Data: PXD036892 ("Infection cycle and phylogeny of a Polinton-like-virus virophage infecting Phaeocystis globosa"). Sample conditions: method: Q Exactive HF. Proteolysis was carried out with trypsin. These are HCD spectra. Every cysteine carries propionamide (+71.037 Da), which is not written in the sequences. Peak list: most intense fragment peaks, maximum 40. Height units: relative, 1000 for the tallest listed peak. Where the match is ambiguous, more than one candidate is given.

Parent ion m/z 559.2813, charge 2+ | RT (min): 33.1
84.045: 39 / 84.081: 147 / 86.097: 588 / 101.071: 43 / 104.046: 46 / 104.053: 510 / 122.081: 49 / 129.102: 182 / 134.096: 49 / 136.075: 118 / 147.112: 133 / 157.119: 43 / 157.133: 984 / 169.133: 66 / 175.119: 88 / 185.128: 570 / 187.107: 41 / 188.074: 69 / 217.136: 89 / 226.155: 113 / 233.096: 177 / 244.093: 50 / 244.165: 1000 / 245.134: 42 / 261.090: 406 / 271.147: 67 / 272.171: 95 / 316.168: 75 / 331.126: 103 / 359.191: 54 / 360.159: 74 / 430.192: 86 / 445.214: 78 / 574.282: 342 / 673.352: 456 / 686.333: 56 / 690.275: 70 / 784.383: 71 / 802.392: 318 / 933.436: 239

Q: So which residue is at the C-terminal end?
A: The residue is lysine (K).

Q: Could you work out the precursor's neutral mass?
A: From (m/z − 1.00728) × 2 we get 1116.548 Da.

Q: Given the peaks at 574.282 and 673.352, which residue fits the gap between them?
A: The peaks are 99.070 apart, matching valine (V) with residue mass 99.068.

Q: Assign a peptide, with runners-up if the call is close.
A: ALMEVSQDPK (prob. 0.99)

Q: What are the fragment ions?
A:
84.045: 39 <immonium E-H2O> / 84.081: 147 <immonium K-NH3> / 86.097: 588 <immonium L/I> / 101.071: 43 <immonium Q> / 104.046: 46 <?> / 104.053: 510 <immonium M> / 122.081: 49 <?> / 129.102: 182 <y1-H2O> / 134.096: 49 <?> / 136.075: 118 <?> / 147.112: 133 <y1> / 157.119: 43 <?> / 157.133: 984 <a2> / 169.133: 66 <?> / 175.119: 88 <?> / 185.128: 570 <b2> / 187.107: 41 <internal-VS> / 188.074: 69 <?> / 217.136: 89 <internal-LM-CO> / 226.155: 113 <y2-H2O> / 233.096: 177 <internal-ME-CO> / 244.093: 50 <internal-QD> / 244.165: 1000 <y2> / 245.134: 42 <internal-LM> / 261.090: 406 <internal-ME> / 271.147: 67 <?> / 272.171: 95 <?> / 316.168: 75 <b3> / 331.126: 103 <internal-SQD> / 359.191: 54 <y3> / 360.159: 74 <internal-MEV> / 430.192: 86 <internal-VSQD> / 445.214: 78 <b4> / 574.282: 342 <y5> / 673.352: 456 <y6> / 686.333: 56 <?> / 690.275: 70 <?> / 784.383: 71 <y7-H2O> / 802.392: 318 <y7> / 933.436: 239 <y8>